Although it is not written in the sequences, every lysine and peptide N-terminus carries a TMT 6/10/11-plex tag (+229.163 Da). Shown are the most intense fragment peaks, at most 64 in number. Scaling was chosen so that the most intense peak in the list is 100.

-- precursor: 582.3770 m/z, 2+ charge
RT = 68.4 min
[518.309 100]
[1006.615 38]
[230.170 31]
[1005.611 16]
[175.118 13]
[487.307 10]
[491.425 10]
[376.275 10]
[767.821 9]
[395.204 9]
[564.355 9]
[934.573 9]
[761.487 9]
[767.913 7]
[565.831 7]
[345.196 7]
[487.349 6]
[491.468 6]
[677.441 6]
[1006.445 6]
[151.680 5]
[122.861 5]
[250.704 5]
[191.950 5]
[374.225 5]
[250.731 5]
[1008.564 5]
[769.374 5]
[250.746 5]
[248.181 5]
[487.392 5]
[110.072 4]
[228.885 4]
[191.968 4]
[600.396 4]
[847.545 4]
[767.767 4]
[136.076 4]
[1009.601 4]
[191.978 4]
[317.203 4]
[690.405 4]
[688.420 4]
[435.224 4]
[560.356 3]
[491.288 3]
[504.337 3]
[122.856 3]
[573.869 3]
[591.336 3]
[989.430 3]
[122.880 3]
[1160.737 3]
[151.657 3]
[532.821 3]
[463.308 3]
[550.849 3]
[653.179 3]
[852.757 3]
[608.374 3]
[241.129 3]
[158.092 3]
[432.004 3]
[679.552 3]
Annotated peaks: 376.275 y1 +K, 463.308 y2 +S, 564.355 y3 +T, 677.441 y4 +L, 847.545 y6 +GI, 317.203 b1 +S, 374.225 b2 +G, 487.307 b3 +I, 600.396 b4 +L, 230.170 cleaved tag
Peptide call: SGILTSK [0.90]
Modifications: only the fixed ones | Formula: C46[13C]8H96N10[15N]2O15 | Theoretical neutral mass: 1162.7327 Da | Precursor error: +5.8 ppm | Explained intensity: 18% | Bond coverage: 6 of 6 | Residues whose order the peaks leave open: none

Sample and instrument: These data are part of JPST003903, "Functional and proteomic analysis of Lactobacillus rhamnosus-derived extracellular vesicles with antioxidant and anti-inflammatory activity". The sample comes from Lacticaseibacillus rhamnosus. Conditions of this sample: strain: BS-Pro-8 (KCTC 15876BP); material: bacterial vesicles (extracellular vesicles and cell-derived vesicles, pooled); method: TMT 6-plex, nano-LC C18, Orbitrap Exploris 480; tmt channels: extracellular vesicles and cell-derived vesicles. Protein digestion was performed with trypsin. Ion dissociation was performed by HCD.